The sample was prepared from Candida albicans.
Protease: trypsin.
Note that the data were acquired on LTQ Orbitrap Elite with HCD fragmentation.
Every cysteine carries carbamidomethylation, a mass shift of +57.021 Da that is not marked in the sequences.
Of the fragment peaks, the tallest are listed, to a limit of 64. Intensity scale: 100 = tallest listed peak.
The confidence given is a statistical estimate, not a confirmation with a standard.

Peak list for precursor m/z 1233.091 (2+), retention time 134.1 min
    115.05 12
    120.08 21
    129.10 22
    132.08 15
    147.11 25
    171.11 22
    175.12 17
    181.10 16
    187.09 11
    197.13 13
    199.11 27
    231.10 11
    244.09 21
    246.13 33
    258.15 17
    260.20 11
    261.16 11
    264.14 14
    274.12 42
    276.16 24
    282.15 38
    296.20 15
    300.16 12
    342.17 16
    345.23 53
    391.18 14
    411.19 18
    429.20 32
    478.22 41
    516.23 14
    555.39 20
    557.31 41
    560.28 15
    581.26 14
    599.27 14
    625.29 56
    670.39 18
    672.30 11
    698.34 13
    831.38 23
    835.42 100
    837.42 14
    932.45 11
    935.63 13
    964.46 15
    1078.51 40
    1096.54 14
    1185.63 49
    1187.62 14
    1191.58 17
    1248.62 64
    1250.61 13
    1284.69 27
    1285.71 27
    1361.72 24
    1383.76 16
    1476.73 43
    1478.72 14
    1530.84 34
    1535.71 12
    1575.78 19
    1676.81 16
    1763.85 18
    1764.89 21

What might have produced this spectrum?
SWPTTESTVDLGLNEPIFSDEK (0.99)

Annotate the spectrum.
immonium F (120.08), y1-H2O+ (129.10), y1+ (147.11), int(LG) (171.11), int(PT-H2O) (181.10), int(PT) (199.11), int(TE) (231.10), int(NE) (244.09), a2+ (246.13), y2-H2O+ (258.15), b2+ (274.12), y2+ (276.16), int(PTT-H2O) (282.15), int(PTT) (300.16), y3+ (391.18), int(PTTE) (429.20), y4+ (478.22), int(PTTES) (516.23), int(PIFSD) (560.28), y5+ (625.29), y7+ (835.42), y8+ (964.46), y9+ (1078.51), y20++ (1096.54), y10+ (1191.58), y11+ (1248.62), y12+ (1361.72), y13+ (1476.73), y14+ (1575.78), y15+ (1676.81), y16+ (1763.85)
Probable co-eluting peptide: FINENSNIFVVGGSQSVLPDGLR (2+, m/z 1231.64): y1+ (175.12), b2+ (261.16), y3+ (345.23), y5+ (557.31), y6+ (670.39), b8+ (932.45), y12+ (1185.63), y13+ (1284.69), y14+ (1383.76), y15+ (1530.84)